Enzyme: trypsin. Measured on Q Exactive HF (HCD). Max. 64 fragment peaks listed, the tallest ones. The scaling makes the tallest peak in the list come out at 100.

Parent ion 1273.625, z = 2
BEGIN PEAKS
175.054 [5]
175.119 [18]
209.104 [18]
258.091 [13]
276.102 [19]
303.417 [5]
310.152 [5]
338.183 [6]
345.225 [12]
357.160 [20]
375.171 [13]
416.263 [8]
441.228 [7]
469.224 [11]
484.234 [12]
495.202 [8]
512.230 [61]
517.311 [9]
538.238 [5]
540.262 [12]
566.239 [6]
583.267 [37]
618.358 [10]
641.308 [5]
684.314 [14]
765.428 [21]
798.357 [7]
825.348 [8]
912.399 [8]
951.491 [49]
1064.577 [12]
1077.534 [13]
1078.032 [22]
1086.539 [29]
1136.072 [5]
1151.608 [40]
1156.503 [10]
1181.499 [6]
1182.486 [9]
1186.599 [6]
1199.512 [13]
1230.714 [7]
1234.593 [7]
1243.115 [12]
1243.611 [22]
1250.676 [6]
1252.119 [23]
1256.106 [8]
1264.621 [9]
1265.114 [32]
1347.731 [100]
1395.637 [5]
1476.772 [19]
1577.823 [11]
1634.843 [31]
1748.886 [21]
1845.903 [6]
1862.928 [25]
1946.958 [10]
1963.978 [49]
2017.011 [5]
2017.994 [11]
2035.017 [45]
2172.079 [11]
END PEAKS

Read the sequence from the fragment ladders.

The precursor sits at m/z 1273.625 with charge 2+, so the neutral mass is 2545.235 Da.

y series from the C-terminal end, starting value H2O + H+ (19.018):
y1 175.119: +156.101 = R
y3 345.225: +170.106 = a gap that fits A + V, or G + L/I (order open)
y4 416.263: +71.038 = A
y5 517.311: +101.048 = T
y6 618.358: +101.047 = T
y7 765.428: +147.070 = F
y? 951.491: +186.063 = a gap that fits W, or A + D, or E + G (order open)
y? 1064.577: +113.086 = L/I
y? 1151.608: +87.031 = S
y? 1250.676: +99.068 = V
y? 1347.731: +97.055 = P
y? 1476.772: +129.041 = E
y? 1577.823: +101.051 = T
y? 1634.843: +57.020 = G
y? 1748.886: +114.043 = N
y? 1862.928: +114.042 = N
y? 1963.978: +101.050 = T
y? 2035.017: +71.039 = A
y? 2172.079: +137.062 = H
The last y ion falls 374.16 short of MH+, which corresponds to a stretch that the mass alone does not identify

b series, reading in from the N-terminus, initial value a proton (1.007):
b? 175.054: +174.047 = tentatively S + S
b? 276.102: +101.048 = T
b? 375.171: +99.069 = V
b? 512.230: +137.059 = H
b? 583.267: +71.037 = A
b? 684.314: +101.047 = T
b? 798.357: +114.043 = N
b? 912.399: +114.042 = N
b? 1199.512: +287.113 = a gap that fits T + W (order open)
b? 1395.637: +196.125 = a gap that fits P + V (order open)

The steps fix <174.047>TVHATNNGTEPVSL<186.063>FTTA<170.106>R, where a mass stands for residues that they leave open. Each L may be isoleucine.

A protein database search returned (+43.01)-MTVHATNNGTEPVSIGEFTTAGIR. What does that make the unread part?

174.047 = (+43.01)-M (calculated 174.046)
186.063 = GE (calculated 186.064)
170.106 = GI (calculated 170.106)
Peptide mass: 2545.223 Da (calculated).

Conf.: 0.90
Fragment annotation: [(175.05, "b1"), (175.12, "y1"), (209.10, "internal-HA"), (258.09, "b2-H2O"), (276.10, "b2"), (310.15, "internal-HAT"), (338.18, "internal-TVH"), (345.23, "y3"), (357.16, "b3-H2O"), (375.17, "b3"), (416.26, "y4"), (484.23, "a4"), (512.23, "b4"), (517.31, "y5"), (583.27, "b5"), (618.36, "y6"), (684.31, "b6"), (765.43, "y7"), (798.36, "b7"), (912.40, "b8"), (951.49, "y9"), (1064.58, "y10"), (1077.53, "y21-H2O++"), (1078.03, "y21-NH3++"), (1086.54, "y21++"), (1136.07, "y22++"), (1151.61, "y11"), (1181.50, "b11-H2O"), (1182.49, "b11-NH3"), (1186.60, "y23++"), (1199.51, "b11"), (1250.68, "y12"), (1264.62, "p-H2O++"), (1265.11, "p-NH3++"), (1347.73, "y13"), (1395.64, "b13"), (1476.77, "y14"), (1577.82, "y15"), (1634.84, "y16"), (1748.89, "y17"), (1845.90, "y18-NH3"), (1862.93, "y18"), (1946.96, "y19-NH3"), (1963.98, "y19"), (2017.01, "y20-H2O"), (2017.99, "y20-NH3"), (2035.02, "y20"), (2172.08, "y21")]